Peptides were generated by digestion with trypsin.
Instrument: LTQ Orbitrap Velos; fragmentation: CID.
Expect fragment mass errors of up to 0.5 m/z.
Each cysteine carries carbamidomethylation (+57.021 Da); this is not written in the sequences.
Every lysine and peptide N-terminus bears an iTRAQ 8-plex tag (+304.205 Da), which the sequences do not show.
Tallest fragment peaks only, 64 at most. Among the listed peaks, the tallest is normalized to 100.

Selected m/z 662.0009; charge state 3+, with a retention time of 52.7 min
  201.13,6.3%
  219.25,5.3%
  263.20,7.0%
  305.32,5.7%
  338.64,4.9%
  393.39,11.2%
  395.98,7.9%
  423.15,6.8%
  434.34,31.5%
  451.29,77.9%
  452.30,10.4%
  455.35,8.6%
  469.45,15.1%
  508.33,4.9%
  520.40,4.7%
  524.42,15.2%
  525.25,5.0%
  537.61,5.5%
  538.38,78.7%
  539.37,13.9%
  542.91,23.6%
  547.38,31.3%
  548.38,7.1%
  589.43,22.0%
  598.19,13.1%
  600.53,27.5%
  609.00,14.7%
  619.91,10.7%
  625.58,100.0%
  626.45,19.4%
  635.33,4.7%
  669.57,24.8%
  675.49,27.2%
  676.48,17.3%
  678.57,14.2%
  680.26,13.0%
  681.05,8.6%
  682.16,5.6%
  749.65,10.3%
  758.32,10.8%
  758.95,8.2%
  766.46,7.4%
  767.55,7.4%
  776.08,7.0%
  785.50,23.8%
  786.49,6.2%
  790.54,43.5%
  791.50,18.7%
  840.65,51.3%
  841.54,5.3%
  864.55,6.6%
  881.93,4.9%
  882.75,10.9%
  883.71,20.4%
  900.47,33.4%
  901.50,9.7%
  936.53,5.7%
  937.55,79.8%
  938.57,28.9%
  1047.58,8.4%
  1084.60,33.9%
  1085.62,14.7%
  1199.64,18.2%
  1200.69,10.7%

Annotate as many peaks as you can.
451.29 → y1 +K
538.38 → y2 +S
625.58 → y3 +S
785.50 → y4 +C
393.39 → y4²⁺
900.47 → y5 +D
1047.58 → y6 +F
524.42 → y6²⁺
598.19 → y7²⁺ +F
776.08 → y10²⁺ +IQD
434.34 → b1 +E
547.38 → b2 +I
675.49 → b3 +Q
790.54 → b4 +D
937.55 → b5 +F
469.45 → b5²⁺
1084.60 → b6 +F
542.91 → b6²⁺
1199.64 → b7 +D
600.53 → b7²⁺
680.26 → b8²⁺ +C
520.40 → y2-H2O
758.32 → b10-H2O²⁺
452.30 → y1+i
539.37 → y2+i
548.38 → b2+i
626.45 → y3+i
786.49 → y4+i
791.50 → b4+i
901.50 → y5+i
938.57 → b5+i
1085.62 → b6+i
1200.69 → b7+i

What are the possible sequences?
EIQDFFDCSSK (prob. 0.99)